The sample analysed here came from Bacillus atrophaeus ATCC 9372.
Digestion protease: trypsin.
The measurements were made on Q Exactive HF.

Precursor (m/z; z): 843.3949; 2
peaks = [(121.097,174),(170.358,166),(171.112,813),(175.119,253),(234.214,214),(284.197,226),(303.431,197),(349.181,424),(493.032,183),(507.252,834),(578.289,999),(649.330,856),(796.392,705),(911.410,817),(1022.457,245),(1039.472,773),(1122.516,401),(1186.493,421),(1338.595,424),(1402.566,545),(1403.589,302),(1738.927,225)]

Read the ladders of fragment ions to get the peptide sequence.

Given a precursor m/z of 843.3949 and a charge of 2+, the neutral mass equals 1684.775 Da.

y-ion ladder, read starting at the C-terminus, from H2O plus a proton (19.018):
y1 175.119: +156.101 = R
y3 349.181: +174.062 = possibly S + S
y5 507.252: +158.071 = a gap that may be A + S, or G + T (this step gives no order)
y6 578.289: +71.037 = A
y7 649.330: +71.041 = A
y8 796.392: +147.062 = F
y9 911.410: +115.018 = D
y10 1039.472: +128.062 = Q
y11 1186.493: +147.021 = M(+15.99)
y13 1402.566: +216.073 = a gap that may be D + T, or E + S (this step gives no order)
Subtracting the last y ion from MH+: 283.22 = residues not identified by this step

b ions, from the N-terminus, starting at a proton (1.007):
b2 171.112: +170.105 = a gap that may be A + V, or G + L/I (this step gives no order)
b3 284.197: +113.085 = L/I

From these steps alone: [gap 170.105]L[gap 216.073]M(+15.99)QDFAA[gap 158.071][gap 174.062]R. L stands for leucine or isoleucine, which have the same mass.

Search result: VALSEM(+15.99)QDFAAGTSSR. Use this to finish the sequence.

170.105: VA, 170.106 by calculation
216.073: SE, 216.075 by calculation
158.071: GT, 158.069 by calculation
174.062: SS, 174.064 by calculation
Peptide mass: 1684.773 Da (calculated).

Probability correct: 99%
Peaks accounted for:
578.29 y_6
649.33 y_7
507.25 y_5
911.41 y_9
171.11 b_2
1039.47 y_10
796.39 y_8
1402.57 y_13
1338.60 y_13-CH4SO
349.18 y_3
1186.49 y_11
1122.52 y_11-CH4SO
175.12 y_1
1022.46 y_10-NH3
284.20 b_3